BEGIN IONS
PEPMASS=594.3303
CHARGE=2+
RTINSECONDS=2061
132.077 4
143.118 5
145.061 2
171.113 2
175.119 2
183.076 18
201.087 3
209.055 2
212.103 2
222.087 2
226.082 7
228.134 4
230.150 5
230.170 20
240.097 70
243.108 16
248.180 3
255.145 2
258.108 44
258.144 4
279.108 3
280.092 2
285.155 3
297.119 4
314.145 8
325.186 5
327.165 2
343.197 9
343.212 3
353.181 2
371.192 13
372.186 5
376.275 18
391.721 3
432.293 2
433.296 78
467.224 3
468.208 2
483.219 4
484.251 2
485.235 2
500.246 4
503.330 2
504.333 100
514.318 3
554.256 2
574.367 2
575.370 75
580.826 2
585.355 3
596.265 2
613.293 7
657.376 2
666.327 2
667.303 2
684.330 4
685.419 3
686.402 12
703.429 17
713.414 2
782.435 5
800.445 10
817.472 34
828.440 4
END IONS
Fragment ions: 143.118 -> GI-CO internal, 145.061 -> SG internal, 171.113 -> GI internal, 183.076 -> b2-H2O, 201.087 -> b2, 228.134 -> IN internal, 230.170 -> tag ion, 240.097 -> b3-H2O, 243.108 -> NQ internal, 258.108 -> b3, 258.144 -> SGI internal, 285.155 -> GIN internal, 314.145 -> NQA internal, 343.197 -> a4, 353.181 -> b4-H2O, 371.192 -> b4, 372.186 -> SGIN internal, 376.275 -> y1, 433.296 -> y2, 467.224 -> b5-H2O, 468.208 -> b5-NH3, 485.235 -> b5, 504.333 -> y3, 575.370 -> y4, 596.265 -> b6-NH3, 613.293 -> b6, 667.303 -> b7-NH3, 684.330 -> b7, 686.402 -> y5-NH3, 703.429 -> y5, 800.445 -> y6-NH3, 817.472 -> y6
Suggested sequence: (ac)-ASGINQAAGK(tmt)
Confidence: high
Alternative assignments: none close
Chemical formula: C47[13C]4H87N14[15N]O17 | Calculated mass: 1186.6509 Da | Mass error: -4.1 ppm | Share of listed intensity explained: 86% | Cleavages seen: 8 of 9 | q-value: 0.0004 | Observed mass: 1186.646 Da | Order not fixed by the main ion series: A1-S2

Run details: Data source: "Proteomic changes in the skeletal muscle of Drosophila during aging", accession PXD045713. The sample originates from Drosophila melanogaster. Sample details: run type: fraction series; strain: w1118; material: thorax (skeletal muscle), male; mixed conditions: age 1 week and 8 weeks; fraction: 5. Peptides were generated by digestion with trypsin. Spectra were recorded on Orbitrap Fusion using HCD fragmentation.